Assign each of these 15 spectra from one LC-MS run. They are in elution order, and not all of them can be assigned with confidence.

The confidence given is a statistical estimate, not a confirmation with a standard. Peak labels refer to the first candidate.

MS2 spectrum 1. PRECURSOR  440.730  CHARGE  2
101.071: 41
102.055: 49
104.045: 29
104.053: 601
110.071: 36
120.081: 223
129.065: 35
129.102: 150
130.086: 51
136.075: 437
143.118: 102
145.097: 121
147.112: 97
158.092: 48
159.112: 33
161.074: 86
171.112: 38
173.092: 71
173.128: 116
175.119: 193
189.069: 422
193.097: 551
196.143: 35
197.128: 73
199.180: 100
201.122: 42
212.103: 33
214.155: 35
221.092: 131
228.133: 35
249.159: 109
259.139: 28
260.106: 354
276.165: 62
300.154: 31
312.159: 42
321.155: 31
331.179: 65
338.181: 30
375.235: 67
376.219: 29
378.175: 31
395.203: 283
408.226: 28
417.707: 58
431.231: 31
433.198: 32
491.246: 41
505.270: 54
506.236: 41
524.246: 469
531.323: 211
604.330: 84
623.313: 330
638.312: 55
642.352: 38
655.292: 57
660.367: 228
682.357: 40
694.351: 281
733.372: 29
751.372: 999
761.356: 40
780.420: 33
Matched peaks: none
Shortlist: no peptide assigned

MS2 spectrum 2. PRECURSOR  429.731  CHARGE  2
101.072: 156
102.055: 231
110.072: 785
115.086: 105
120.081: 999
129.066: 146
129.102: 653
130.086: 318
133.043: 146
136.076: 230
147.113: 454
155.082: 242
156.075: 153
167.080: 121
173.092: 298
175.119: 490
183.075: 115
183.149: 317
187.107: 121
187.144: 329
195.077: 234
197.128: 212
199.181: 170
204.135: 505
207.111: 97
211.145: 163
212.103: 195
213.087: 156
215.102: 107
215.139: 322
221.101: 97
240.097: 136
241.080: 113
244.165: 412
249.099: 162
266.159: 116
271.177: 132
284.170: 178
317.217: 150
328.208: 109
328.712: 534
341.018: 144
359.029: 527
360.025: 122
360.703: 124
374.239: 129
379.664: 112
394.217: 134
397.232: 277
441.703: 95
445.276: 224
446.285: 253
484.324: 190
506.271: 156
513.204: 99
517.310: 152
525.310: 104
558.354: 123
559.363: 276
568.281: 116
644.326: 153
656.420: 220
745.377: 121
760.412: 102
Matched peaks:
ion	m/z
imm. E	102.055
y1-H2O	129.102
y1-NH3	130.086
y1	147.113
a2	187.144
b2-H2O	197.128
b2	215.139
y2	244.165
y6	644.326
y7	745.377
Shortlist:
- LTVDGEPK (confidence 70%)
- something unlisted (confidence 30%)

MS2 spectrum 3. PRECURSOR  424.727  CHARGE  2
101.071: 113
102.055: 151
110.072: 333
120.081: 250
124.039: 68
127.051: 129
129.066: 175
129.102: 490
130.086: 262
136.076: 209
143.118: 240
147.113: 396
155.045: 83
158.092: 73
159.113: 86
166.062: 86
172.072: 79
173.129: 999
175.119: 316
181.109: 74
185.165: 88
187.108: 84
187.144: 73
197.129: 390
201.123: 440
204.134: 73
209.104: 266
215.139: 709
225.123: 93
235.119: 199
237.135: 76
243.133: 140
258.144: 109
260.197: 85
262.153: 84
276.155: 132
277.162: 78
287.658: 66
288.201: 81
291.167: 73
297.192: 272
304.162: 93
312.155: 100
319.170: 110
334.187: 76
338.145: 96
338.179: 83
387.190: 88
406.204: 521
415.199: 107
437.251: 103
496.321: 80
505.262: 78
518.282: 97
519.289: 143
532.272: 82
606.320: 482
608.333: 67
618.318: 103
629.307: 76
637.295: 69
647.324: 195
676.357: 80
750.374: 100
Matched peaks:
ion	m/z
a1	102.055
y1-NH3	158.092
y1	175.119
a2	215.139
b2-H2O	225.123
b2	243.133
int. LSG	258.144
y2	262.153
b3-H2O	312.155
y3	319.170
y4	406.204
y5	519.289
y6	606.320
Shortlist:
- EISLSGSR (confidence 95%)
Monoisotopic mass: 847.4399 Da
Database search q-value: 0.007

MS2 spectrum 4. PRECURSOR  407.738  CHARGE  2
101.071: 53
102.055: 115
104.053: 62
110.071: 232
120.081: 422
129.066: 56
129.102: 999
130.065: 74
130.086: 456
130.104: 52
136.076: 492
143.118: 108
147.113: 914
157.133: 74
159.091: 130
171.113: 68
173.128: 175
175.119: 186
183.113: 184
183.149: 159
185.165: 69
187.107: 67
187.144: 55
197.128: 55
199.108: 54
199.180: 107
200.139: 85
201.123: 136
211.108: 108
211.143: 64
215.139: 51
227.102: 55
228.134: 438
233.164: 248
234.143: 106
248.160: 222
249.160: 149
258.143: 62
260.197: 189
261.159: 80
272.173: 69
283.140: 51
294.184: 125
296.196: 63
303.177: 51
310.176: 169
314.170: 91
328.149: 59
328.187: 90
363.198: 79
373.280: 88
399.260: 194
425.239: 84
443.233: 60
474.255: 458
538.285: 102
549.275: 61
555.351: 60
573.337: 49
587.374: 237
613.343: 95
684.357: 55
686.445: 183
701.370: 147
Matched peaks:
ion	m/z
imm. E	102.055
y1-H2O	129.102
y1-NH3	130.086
y1-H2O M+1	130.104
y1	147.113
a2	200.139
b2-NH3	211.108
b2	228.134
y2	248.160
int. PET	328.149
y4	474.255
y6-NH3	684.357
Shortlist:
- LNIPETK (confidence 85%)
- something unlisted (confidence 15%)
Monoisotopic mass: 813.4596 Da
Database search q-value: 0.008

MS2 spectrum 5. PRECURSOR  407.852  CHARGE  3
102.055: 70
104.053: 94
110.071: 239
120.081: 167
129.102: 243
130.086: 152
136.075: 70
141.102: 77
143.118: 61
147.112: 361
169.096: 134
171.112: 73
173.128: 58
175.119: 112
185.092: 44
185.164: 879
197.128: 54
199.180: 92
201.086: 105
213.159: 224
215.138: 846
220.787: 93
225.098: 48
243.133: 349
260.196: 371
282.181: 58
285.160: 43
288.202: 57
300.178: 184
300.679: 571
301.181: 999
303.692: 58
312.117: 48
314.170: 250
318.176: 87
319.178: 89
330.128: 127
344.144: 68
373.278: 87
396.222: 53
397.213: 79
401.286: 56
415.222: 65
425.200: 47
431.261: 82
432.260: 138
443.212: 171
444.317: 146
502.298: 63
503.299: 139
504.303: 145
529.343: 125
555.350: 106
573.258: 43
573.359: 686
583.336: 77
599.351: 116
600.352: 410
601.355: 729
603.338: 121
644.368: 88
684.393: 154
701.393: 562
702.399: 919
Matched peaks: none
Shortlist: no reliable match

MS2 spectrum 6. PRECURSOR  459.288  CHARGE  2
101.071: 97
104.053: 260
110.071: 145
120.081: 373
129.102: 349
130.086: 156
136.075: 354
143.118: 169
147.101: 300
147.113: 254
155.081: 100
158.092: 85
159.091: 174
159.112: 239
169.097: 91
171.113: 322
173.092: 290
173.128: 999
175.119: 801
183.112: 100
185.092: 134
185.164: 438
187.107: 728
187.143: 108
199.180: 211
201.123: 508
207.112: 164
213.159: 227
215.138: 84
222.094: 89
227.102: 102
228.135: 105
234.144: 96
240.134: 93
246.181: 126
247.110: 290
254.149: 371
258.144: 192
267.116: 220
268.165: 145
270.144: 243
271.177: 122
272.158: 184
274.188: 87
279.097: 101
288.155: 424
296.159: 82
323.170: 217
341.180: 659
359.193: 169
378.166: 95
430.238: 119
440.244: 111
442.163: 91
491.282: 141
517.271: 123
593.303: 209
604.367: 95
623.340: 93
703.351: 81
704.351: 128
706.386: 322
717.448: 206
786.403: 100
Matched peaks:
ion	m/z
y1-H2O	129.102
y1-NH3	130.086
y1	147.113
a2	173.128
b2-H2O	183.112
y4-NH3++	187.107
b2	201.123
y2	234.144
int. TGV-H2O	240.134
int. ITG-H2O	254.149
int. TGV	258.144
int. ITG	272.158
y5	491.282
y6	604.367
y7	717.448
Shortlist:
- TVLITGVSK (confidence 85%)
- something unlisted (confidence 15%)
Monoisotopic mass: 916.5593 Da
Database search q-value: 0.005

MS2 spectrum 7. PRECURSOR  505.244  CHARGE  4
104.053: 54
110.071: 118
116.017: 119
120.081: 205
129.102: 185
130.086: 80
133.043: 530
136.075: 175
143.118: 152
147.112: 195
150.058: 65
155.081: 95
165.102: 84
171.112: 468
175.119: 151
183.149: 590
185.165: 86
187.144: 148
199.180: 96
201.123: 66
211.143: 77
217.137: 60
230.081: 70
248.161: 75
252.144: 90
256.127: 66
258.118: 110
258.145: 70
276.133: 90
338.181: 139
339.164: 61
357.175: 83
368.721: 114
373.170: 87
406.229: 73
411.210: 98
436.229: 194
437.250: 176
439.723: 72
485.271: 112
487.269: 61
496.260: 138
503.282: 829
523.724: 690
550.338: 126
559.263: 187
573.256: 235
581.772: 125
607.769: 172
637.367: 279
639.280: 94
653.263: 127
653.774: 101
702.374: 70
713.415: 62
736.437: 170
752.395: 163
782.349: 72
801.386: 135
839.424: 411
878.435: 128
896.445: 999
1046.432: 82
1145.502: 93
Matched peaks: none
Shortlist: unassigned
Seems to contain ions of: IGSDSLVYR (2+, m/z 505.27): b2 171.112, y1 175.119, b3 258.145, y2 338.181, b4 373.170, y3 437.250, y4 550.338, y5 637.367, y6 752.395, y7 839.424, y8 896.445

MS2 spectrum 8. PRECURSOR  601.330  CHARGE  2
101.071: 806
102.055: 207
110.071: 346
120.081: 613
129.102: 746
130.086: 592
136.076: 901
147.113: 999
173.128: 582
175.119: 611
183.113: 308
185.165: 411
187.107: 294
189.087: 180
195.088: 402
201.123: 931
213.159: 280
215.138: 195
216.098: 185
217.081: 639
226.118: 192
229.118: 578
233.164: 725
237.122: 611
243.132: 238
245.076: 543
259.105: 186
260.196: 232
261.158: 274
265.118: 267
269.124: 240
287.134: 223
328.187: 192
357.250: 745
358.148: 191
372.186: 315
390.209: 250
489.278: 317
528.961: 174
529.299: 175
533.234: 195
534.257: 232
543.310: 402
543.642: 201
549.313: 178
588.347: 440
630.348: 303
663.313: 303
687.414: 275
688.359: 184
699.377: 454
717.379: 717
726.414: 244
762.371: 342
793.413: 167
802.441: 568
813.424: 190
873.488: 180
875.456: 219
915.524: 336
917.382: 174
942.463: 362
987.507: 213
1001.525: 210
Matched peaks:
ion	m/z
y1-H2O	129.102
y1-NH3	130.086
y1	147.113
a2	173.128
b2-H2O	183.113
b2	201.123
int. SGN	259.105
y2	260.196
y3	357.250
b4	372.186
y6	630.348
y7	717.379
y10	1001.525
Shortlist:
- LSGNISGTDPLK (confidence 85%)
- something unlisted (confidence 15%)
Monoisotopic mass: 1200.6350 Da
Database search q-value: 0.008

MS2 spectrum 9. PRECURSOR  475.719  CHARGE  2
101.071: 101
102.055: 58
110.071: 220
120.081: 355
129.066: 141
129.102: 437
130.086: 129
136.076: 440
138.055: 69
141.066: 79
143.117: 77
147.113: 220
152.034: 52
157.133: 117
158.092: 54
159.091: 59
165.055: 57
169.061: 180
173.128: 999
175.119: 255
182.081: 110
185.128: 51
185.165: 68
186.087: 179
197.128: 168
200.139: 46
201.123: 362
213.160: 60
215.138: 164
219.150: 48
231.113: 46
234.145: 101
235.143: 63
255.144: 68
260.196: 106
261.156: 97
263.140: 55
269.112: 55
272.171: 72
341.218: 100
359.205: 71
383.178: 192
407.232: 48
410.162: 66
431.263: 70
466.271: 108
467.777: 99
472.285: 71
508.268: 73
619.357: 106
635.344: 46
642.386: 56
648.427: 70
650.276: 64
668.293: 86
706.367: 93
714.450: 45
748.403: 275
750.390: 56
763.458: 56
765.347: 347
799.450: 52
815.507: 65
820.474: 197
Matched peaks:
ion	m/z
imm. Q	101.071
imm. F	120.081
a2	158.092
imm. W	159.091
b2-NH3	169.061
y1	175.119
b2	186.087
a3	255.144
y5++	383.178
y3	508.268
y4	668.293
y5	765.347
Shortlist:
- GQPC[+57.0215]WFR (confidence 45%)
- something unlisted (confidence 55%)
Another precursor seems to contribute: TVEFLSPR (2+, m/z 474.76): b2 201.123, y2 272.171, y3 359.205, y4 472.285, y5 619.357, y6 748.403

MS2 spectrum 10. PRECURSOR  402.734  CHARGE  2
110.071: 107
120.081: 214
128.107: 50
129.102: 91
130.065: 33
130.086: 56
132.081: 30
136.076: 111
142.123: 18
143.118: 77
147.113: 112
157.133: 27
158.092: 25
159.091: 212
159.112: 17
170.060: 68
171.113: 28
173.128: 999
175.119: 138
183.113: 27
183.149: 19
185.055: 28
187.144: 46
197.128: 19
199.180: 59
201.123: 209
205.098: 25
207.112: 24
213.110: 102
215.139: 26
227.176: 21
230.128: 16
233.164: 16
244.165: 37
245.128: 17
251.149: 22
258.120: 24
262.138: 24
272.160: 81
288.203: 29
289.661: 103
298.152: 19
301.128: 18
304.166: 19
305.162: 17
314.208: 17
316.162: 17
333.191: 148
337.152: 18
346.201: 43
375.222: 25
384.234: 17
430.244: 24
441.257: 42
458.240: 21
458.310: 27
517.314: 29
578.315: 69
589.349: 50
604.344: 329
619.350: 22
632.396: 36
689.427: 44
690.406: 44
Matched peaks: none
Shortlist: no reliable match

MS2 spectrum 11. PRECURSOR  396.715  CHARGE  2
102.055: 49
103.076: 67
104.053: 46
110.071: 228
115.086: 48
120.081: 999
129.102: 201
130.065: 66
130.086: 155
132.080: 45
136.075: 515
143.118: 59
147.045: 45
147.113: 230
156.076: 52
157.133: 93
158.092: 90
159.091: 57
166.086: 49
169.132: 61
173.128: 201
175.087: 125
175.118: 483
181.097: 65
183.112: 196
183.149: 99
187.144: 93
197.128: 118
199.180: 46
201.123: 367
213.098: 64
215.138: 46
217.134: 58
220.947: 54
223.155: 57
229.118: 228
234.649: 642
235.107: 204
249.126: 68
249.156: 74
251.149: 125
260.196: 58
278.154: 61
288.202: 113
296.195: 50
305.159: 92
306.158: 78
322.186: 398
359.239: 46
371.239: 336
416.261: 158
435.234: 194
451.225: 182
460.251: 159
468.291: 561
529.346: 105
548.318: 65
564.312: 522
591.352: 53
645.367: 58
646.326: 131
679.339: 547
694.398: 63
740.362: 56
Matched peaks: none
Shortlist: no reliable match

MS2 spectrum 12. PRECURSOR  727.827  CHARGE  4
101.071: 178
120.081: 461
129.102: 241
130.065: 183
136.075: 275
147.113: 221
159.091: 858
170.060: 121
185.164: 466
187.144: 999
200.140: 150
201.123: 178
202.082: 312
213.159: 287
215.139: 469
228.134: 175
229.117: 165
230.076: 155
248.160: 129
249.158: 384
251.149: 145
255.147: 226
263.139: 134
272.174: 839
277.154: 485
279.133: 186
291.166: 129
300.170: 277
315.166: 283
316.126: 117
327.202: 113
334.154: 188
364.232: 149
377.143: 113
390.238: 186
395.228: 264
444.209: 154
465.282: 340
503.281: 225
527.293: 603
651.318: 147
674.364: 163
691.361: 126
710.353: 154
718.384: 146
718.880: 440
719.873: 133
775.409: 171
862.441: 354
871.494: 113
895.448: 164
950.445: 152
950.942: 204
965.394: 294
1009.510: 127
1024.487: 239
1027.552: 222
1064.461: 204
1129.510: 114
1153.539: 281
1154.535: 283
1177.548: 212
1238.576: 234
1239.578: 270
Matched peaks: none
Shortlist: unknown

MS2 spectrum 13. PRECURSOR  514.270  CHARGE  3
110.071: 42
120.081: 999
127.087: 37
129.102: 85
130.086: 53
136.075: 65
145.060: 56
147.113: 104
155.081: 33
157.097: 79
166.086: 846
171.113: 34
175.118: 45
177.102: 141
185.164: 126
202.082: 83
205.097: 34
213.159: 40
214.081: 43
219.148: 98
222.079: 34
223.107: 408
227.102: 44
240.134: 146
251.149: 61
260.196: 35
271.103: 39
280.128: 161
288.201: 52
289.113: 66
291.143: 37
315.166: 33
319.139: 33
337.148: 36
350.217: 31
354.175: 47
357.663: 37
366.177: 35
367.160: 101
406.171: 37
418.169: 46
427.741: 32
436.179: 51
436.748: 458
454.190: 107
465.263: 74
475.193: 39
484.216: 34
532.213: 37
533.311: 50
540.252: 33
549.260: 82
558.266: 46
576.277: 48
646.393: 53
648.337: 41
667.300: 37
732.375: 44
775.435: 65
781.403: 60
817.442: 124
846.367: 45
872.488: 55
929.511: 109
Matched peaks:
ion	m/z
imm. H	110.071
y1	175.118
y4-NH3++	223.107
b3	366.177
y5	549.260
y6	648.337
b6	667.300
Shortlist:
- DLHDSVLLVSSEAR (confidence 35%)
- something unlisted (confidence 65%)
Another precursor seems to contribute: VGPEIC[+57.0215]LLK (2+, m/z 514.79): y1 147.113, b2 157.097, y2 260.196, y4 533.311, y5 646.393, y6 775.435, y7 872.488, y8 929.511

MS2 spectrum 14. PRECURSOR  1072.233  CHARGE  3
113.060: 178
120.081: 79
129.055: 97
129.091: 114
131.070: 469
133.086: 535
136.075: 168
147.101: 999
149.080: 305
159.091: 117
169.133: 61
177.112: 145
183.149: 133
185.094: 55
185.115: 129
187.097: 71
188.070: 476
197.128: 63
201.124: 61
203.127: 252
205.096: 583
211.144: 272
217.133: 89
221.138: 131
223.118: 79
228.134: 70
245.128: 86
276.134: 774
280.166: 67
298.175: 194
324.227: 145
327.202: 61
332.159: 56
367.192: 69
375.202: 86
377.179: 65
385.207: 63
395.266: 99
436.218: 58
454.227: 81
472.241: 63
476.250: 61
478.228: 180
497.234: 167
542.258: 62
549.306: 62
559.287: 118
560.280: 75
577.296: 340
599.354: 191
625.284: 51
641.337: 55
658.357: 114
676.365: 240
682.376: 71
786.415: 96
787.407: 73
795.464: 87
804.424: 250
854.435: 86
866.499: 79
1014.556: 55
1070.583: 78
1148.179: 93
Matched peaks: none
Shortlist: no peptide assigned

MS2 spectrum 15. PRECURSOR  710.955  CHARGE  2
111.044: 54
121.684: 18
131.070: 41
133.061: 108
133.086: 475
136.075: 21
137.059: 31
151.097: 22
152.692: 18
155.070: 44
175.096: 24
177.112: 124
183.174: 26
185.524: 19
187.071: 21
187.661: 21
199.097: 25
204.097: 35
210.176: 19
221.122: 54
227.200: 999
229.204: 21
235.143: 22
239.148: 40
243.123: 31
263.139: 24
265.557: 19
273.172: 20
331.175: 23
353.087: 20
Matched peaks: none
Shortlist: no confident match

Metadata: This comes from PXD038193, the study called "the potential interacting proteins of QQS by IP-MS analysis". Material from Arabidopsis thaliana was analysed. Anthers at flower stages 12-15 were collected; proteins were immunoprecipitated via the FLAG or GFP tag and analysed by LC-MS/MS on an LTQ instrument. Experimental condition: material: anthers; time: flower stage 12-15; genotype: wild type; extract: anti-FLAG immunoprecipitation. Digest: trypsin. Instrument = LTQ; fragmentation = HCD.